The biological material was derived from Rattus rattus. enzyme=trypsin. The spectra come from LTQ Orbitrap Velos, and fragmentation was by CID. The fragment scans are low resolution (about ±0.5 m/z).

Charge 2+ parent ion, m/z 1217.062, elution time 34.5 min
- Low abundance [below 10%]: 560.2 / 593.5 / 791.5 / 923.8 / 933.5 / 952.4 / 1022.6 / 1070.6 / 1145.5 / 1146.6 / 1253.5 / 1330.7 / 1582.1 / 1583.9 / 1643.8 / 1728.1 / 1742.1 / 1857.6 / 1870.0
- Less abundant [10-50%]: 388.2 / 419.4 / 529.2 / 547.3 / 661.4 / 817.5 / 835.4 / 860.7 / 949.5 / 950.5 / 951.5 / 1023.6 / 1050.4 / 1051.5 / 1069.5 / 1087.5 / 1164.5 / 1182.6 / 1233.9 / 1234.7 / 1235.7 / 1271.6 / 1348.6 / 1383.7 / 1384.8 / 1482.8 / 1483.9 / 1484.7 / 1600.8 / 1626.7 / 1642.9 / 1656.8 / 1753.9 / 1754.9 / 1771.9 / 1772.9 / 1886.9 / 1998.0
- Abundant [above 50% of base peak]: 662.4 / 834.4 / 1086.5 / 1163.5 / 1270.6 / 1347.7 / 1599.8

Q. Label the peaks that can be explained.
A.
y3: 388.2
b1: 419.4
b2-H2O: 529.2
b2: 547.3
y5: 560.2
b3: 662.4
b4: 791.5
y7: 834.4
y7 13C: 835.4
b5-H2O: 933.5
y8: 949.5
a6: 1022.6
b15²⁺: 1023.6
b6: 1050.4
b6 13C: 1051.5
y9-NH3: 1069.5
y9-NH3 13C: 1070.6
y9: 1086.5
y9 13C: 1087.5
b7-H2O: 1145.5
b7-NH3: 1146.6
b7: 1163.5
b7 13C: 1164.5
y10-NH3: 1182.6
b8: 1234.7
b8 13C: 1235.7
y11-NH3: 1253.5
y11: 1270.6
y11 13C: 1271.6
b9-NH3: 1330.7
b9: 1347.7
b9 13C: 1348.6
y12: 1383.7
y12 13C: 1384.8
y13: 1482.8
y13 13C: 1483.9
b11: 1599.8
b11 13C: 1600.8
y14: 1642.9
y14 13C: 1643.8
y15: 1771.9
y15 13C: 1772.9
y16: 1886.9

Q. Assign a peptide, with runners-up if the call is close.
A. [+304.2054]-NQDEC[+57.0215]VIALHDC[+57.0215]NGDVNR
Match confidence: secure, 99%

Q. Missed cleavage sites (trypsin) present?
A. Zero missed sites.

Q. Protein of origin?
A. Ubiquitin associated protein 2-like (Ubap2l, A0A8I5ZUK2, Rattus norvegicus), residues 64 to 81.

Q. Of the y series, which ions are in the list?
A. y3, y5, y7, y8, y9, y11, y12, y13, y14, y15 and y16.

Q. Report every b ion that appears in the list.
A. b1, b2, b3, b4, b6, b7, b8, b9, b11 and b15.